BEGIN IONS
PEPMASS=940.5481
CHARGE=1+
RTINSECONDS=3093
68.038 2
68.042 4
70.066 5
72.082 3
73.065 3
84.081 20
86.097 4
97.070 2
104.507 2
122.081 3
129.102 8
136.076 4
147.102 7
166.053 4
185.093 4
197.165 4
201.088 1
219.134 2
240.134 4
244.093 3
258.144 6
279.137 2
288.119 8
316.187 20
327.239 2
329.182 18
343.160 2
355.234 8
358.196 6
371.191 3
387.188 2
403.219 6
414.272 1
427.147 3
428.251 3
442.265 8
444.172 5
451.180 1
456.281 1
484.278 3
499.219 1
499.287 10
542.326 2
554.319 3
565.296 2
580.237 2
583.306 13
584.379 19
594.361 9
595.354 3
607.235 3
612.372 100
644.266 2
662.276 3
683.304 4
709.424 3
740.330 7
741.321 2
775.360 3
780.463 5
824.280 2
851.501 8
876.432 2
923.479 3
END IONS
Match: KEALGIPAAA
ID confidence: almost certain
PTMs: none | Molecular formula: C42H73N11O13 | Calculated mass: 939.5389 Da | Error: +2.0 ppm | Cleavages seen: 8 of 9 | Protein match: Bifunctional purine biosynthesis protein ATIC (ATIC, P31939) | Protein positions: 254-263 | Order not fixed by the main ion series: K1-E2
Peaks accounted for:
mz,ion
70.066,immonium P
84.081,immonium K-NH3
86.097,immonium L/I
201.088,internal-EA
240.134,internal-PAA
258.144,b2
329.182,b3
355.234,internal-ALGI
371.191,internal-EALG
414.272,a4
442.265,b4
499.287,b5
584.379,a6
594.361,b6-H2O
612.372,b6
709.424,b7
780.463,b8
851.501,b9
Probable co-eluting peptide: SEAYSSPSI/1 at m/z 940.43, with y2 219.134, b3 288.119, y3 316.187, y4 403.219, b4 451.180

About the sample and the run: The analysed material came from Homo sapiens. Experimental condition: strain: HMy2.C1R transfected with HLA-B*40:02; material: B lymphoblastoid cells; extract: HLA class I-bound peptides (W6/32 immunoaffinity, acid elution). A protease was not used on the sample before the peptides were measured. For these measurements the instrument was Q Exactive and fragmentation was done by HCD.